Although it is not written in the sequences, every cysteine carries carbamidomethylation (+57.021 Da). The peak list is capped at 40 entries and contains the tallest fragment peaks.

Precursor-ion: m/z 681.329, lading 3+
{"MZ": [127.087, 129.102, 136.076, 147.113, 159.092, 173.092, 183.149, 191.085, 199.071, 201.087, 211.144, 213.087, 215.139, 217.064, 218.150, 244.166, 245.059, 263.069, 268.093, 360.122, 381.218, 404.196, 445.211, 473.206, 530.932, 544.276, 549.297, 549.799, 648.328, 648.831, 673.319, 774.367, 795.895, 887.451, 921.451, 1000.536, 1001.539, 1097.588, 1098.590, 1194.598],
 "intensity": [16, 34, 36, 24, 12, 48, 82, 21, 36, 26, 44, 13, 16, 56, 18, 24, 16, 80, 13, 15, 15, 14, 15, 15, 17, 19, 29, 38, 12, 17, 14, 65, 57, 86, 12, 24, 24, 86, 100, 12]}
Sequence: AEGTEMTKTYNWLLCPK, highly likely, 90%
Backbone bonds with an ion: 5 of 16
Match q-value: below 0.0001
Neutral mass: 2040.965 Da
Order not fixed by the main ion series: A1-E2, G3-K8, T9-L14
What each peak is: {"173.092": "a2+", "136.076": "imm. Y", "129.102": "y1-H2O+", "201.087": "b2+", "244.166": "y2+", "147.113": "y1+", "404.196": "y3+", "1194.598": "y9+", "159.092": "imm. W", "921.451": "y15++"}

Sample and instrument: The sample was obtained from Dicentrarchus labrax. Recorded for this sample: material: blood serum. The sample was digested using trypsin. The experiment used Orbitrap Exploris 480 as its mass spectrometer.